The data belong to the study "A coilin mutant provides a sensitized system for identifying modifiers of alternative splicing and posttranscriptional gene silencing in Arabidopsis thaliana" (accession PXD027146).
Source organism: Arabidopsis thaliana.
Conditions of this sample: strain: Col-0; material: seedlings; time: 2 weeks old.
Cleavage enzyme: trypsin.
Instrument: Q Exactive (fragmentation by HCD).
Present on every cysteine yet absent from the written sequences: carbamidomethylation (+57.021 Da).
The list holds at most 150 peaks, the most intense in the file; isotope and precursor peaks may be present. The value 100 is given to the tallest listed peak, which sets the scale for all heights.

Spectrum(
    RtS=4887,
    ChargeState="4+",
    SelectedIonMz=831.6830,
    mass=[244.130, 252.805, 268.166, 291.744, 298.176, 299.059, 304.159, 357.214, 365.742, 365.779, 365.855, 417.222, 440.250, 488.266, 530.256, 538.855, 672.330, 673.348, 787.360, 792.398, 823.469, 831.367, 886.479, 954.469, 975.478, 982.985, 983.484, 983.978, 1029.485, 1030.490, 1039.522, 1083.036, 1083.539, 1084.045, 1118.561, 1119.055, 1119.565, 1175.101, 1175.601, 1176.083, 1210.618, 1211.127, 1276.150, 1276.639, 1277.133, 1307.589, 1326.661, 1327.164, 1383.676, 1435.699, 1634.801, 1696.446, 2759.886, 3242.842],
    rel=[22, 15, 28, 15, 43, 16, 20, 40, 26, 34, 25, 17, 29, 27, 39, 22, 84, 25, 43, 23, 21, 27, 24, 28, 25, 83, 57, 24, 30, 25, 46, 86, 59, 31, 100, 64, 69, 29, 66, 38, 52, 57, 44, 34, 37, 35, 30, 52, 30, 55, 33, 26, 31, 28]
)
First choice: TTLTAALTMALASIGSSVAKKYDEIDAAPEER - 0.99
Formula: C143H239N37O51S
Calculated monoisotopic mass: 3322.6966 Da
Bonds covered: 16 of 31
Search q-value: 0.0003
Precursor neutral mass: 3322.703 Da
Peak annotations:
  304.159 y(2)+
  530.256 y(4)+
  672.330 y(6)+
  787.360 y(7)+
  1029.485 y(9)+
  1634.801 y(14)+
  954.469 y(17)++
  982.985 y(18)++
  1039.522 y(19)++
  1083.036 y(20)++
  1118.561 y(21)++
  1175.101 y(22)++
  1210.618 y(23)++
  1276.150 y(24)++
  1326.661 y(25)++
  488.266 b(5)+
  298.176 b(3)-H2O+
  886.479 b(9)-H2O+
  244.130 int(TAA)
  357.214 int(LTAA)
  983.484 y(18)++ 13C
  983.978 y(18)++ 13C2
  1030.490 y(9)+ 13C
  1083.539 y(20)++ 13C
  1084.045 y(20)++ 13C2
  1119.055 y(21)++ 13C
  1119.565 y(21)++ 13C2
  1175.601 y(22)++ 13C
  1211.127 y(23)++ 13C
  1327.164 y(25)++ 13C